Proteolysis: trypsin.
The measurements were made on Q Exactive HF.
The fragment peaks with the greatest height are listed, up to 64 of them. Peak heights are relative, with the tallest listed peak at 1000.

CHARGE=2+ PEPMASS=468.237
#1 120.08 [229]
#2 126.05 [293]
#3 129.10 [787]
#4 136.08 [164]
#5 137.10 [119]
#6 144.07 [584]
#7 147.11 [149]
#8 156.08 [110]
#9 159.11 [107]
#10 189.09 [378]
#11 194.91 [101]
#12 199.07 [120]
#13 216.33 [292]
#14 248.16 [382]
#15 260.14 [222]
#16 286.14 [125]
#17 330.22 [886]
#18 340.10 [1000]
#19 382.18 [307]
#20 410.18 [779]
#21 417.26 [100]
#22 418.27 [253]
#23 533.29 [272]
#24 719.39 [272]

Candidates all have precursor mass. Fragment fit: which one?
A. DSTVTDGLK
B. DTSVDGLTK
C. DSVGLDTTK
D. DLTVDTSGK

Selected: B, DTSVDGLTK. Matches (b and y ions) = 2 for A, 5 for B, 2 for C and 1 for D.

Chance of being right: 99%
Ion assignments:
129.10,y1-H2O+
147.11,y1+
189.09,a2+
199.07,b2-H2O+
248.16,y2+
286.14,internal DGL
418.27,y4+
533.29,y5+
719.39,y7+